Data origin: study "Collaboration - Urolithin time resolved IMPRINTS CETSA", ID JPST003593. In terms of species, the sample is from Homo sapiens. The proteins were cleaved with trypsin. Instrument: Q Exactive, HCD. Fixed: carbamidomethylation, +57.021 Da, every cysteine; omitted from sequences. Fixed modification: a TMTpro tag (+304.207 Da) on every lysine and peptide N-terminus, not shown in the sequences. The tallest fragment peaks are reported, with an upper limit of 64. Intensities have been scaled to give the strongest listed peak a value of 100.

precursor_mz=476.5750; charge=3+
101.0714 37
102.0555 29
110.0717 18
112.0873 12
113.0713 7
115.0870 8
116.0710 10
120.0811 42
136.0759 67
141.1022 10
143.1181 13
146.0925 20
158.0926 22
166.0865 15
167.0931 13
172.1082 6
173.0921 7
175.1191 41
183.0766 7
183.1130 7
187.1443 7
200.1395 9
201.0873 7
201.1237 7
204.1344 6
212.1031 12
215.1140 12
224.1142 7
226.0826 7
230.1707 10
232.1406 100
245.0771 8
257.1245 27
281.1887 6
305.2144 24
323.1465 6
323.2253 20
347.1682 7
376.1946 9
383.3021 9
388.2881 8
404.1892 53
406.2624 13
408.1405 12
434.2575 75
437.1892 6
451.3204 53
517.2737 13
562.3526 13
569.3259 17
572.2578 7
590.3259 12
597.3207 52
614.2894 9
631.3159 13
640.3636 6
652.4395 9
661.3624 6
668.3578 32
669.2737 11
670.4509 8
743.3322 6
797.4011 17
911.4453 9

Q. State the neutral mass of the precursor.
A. 1426.703 Da, found by subtracting 1.00728 from the m/z and multiplying the difference by 3.

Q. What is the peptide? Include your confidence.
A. EYAENIGDGR
Posterior probability: 0.99

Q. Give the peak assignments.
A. 102.0555 [Imm-E] | 112.0873 [Imm-R-NH3] | 136.0759 [Imm-Y] | 158.0926 [y1-NH3] | 173.0921 [int AE-CO] | 175.1191 [y1] | 183.0766 [int AE-H2O] | 201.0873 [int AE] | 215.1140 [y2-NH3] | 232.1406 [y2] | 305.2144 [intact tag] | 347.1682 [y3] | 404.1892 [y4] | 406.2624 [a1] | 434.2575 [b1] | 517.2737 [y5] | 569.3259 [a2] | 597.3207 [b2] | 614.2894 [y6-NH3] | 631.3159 [y6] | 640.3636 [a3] | 668.3578 [b3] | 743.3322 [y7-NH3] | 797.4011 [b4] | 911.4453 [b5]

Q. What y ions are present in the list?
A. y1, y2, y3, y4, y5 and y6.

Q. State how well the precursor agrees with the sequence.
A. The calculated m/z is 476.5744, so the error is +1.3 ppm.